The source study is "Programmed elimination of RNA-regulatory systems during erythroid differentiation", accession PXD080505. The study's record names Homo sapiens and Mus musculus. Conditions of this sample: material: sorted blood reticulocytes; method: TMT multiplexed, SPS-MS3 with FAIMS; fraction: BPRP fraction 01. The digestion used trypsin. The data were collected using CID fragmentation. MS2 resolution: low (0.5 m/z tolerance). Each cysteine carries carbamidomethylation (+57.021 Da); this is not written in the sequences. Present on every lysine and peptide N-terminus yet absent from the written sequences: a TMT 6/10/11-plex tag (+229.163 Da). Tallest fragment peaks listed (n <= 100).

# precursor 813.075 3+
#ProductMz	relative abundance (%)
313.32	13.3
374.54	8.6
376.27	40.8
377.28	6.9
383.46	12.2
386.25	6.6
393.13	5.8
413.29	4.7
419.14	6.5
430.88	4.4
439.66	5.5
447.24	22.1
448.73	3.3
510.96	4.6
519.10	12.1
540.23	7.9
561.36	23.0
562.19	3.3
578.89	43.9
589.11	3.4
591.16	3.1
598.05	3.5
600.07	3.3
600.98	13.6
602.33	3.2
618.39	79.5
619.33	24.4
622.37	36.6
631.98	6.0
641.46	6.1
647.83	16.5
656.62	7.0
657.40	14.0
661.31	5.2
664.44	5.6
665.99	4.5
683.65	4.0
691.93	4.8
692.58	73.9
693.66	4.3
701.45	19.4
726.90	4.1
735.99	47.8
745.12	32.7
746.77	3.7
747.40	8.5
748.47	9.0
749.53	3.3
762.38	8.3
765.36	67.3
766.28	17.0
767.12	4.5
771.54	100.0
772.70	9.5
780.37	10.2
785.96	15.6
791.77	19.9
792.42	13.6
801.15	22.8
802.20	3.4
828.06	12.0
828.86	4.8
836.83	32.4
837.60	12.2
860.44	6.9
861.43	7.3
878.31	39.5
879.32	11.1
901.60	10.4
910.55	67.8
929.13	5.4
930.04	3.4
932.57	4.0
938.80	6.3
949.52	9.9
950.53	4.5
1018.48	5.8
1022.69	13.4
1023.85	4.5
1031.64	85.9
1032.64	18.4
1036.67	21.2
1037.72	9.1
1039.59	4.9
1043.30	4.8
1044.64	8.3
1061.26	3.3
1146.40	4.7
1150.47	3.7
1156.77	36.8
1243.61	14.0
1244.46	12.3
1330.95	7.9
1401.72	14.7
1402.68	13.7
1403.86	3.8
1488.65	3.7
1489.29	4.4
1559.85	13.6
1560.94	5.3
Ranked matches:
1. YFDSFGD[Dehydrated]LSSASAIM[Oxidation]GNAK	0.35
2. YFDS[Dehydrated]FGDLSSASAIM[Oxidation]GNAK	0.25
3. YFD[Dehydrated]SFGDLSSASAIM[Oxidation]GNAK	0.25
Peak annotations (top candidate):
mz,ion
376.27,y1
377.28,y1+i
383.46,y5^2
393.13,b1
447.24,y2
519.10,y8^2
540.23,b2
561.36,y3
562.19,y3+i
578.89,b8^2
598.05,y10^2
618.39,y4
619.33,y4+i
622.37,b9^2
641.46,y11^2
665.99,b10^2
692.58,b11-H2O^2
701.45,b11^2
735.99,b12-H2O^2
745.12,b12^2
747.40,y5-H2O
748.47,y5-NH3
749.53,y5-NH3+i
765.36,y5
766.28,y5+i
771.54,b13-H2O^2
780.37,b13^2
828.06,b14-H2O^2
836.83,b14^2
860.44,y6-H2O
878.31,y6
879.32,y6+i
901.60,b15-H2O^2
910.55,b15^2
932.57,y7-NH3
949.52,y7 or y17^2
1018.48,y8-H2O
1031.64,b18^2
1036.67,y8
1037.72,y8+i
1156.77,b8
1243.61,b9
1244.46,b9+i
1401.72,b11
1402.68,b11+i
1488.65,b12
1559.85,b13
1560.94,b13+i